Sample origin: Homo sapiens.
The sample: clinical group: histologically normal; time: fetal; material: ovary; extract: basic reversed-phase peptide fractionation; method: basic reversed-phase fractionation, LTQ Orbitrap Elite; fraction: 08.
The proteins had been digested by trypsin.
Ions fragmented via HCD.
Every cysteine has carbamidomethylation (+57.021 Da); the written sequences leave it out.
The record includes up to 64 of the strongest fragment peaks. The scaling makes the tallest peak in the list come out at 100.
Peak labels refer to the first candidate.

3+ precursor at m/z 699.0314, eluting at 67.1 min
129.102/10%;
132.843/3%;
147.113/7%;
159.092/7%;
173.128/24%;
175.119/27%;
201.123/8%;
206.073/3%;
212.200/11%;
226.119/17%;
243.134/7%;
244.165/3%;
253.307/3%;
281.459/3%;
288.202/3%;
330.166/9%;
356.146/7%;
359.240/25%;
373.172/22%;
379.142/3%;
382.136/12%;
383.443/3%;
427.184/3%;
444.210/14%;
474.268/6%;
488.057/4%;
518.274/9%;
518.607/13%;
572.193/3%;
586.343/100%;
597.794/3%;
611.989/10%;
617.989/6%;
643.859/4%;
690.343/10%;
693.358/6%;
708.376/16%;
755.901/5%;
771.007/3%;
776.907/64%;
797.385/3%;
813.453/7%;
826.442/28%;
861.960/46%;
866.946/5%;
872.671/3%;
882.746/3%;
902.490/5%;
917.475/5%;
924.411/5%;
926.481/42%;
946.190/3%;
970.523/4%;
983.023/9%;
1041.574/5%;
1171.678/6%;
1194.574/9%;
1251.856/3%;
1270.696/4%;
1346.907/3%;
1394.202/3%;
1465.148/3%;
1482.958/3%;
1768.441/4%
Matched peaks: y1 175.119, y2 288.202, y3 359.240, y4 474.268, y6 690.343, y8 902.490, y10 1171.678, y10²⁺ 586.343, y11²⁺ 643.859, y12²⁺ 708.376, y13²⁺ 776.907, y14²⁺ 826.442, y15²⁺ 861.960, y16²⁺ 926.481, y16³⁺ 617.989, y17²⁺ 983.023, b3 373.172, b4 444.210, b8 924.411, y9-NH3 1041.574, y16-H2O²⁺ 917.475, b2-H2O 226.119, precursor-NH3³⁺ 693.358, int(LS-CO) 173.128, int(LS) 201.123, int(IE) 243.134, int(LSE) 330.166, int(HED) 382.136
Match: [+43.0058]-SIEAVHEDIRVLSEDAIR (prob. 0.99)
Modifications: carbamylation on the N-terminus
Elemental formula: C88H147N27O32
Theoretical neutral mass: 2094.0705 Da
Error: +0.9 ppm
Explained intensity: 74%
Backbone bonds with an ion: 14 of 17
Protein match: Thymidylate kinase (DTYMK, P23919)
Position in protein: 183-200
Order not fixed by the main ion series: I9-R10, V11-L12, S13-E14